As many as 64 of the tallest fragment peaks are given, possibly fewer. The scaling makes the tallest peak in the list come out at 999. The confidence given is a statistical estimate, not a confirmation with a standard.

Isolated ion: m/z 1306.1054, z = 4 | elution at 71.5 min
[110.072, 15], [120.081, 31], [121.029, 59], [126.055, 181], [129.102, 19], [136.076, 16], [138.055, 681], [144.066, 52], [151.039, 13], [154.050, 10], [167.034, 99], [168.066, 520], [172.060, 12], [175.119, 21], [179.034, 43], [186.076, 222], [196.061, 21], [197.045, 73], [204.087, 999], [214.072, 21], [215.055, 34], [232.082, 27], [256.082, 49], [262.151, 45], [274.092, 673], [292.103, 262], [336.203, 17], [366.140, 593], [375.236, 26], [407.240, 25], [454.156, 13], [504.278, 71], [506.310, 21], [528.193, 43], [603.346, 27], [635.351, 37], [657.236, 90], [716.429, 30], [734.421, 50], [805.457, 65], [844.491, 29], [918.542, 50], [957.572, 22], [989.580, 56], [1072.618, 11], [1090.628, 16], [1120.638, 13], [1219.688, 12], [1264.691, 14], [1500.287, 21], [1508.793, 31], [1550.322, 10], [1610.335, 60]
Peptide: VVHAVEVALATFNAESNGSYLQLVEISR plus an N-glycan near 2205 Da; its composition is open
Est. probability: 90%
Explained peaks: [(175.119, "y1"), (262.151, "y2"), (375.236, "y3"), (504.278, "y4"), (603.346, "y5"), (716.429, "y6"), (844.491, "y7"), (957.572, "y8"), (1120.638, "y9"), (1264.691, "y11"), (336.203, "b3"), (407.240, "b4"), (506.310, "b5"), (635.351, "b6"), (734.421, "b7"), (805.457, "b8"), (918.542, "b9"), (989.580, "b10"), (1090.628, "b11"), (1072.618, "b11-H2O"), (1219.688, "b12-H2O"), (138.055, "HexNAc fragment oxonium"), (144.066, "HexNAc fragment oxonium"), (168.066, "HexNAc-2H2O oxonium"), (186.076, "HexNAc-H2O oxonium"), (204.087, "HexNAc oxonium"), (274.092, "NeuAc-H2O oxonium"), (292.103, "NeuAc oxonium"), (366.140, "HexHexNAc oxonium"), (528.193, "Hex2HexNAc oxonium"), (657.236, "HexHexNAcNeuAc oxonium"), (1508.793, "Y0(2+)"), (1610.335, "Y1(2+)"), (110.072, "imm(H)"), (120.081, "imm(F)"), (136.076, "imm(Y)")]

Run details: The study's record names Homo sapiens and Mycobacterium tuberculosis H37Rv. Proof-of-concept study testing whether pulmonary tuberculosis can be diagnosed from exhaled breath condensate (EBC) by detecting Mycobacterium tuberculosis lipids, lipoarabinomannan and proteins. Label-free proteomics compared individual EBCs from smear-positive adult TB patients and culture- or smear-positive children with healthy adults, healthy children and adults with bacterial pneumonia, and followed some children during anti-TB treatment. Peptides were produced with trypsin as the protease. The mass spectrometer was Q Exactive HF-X.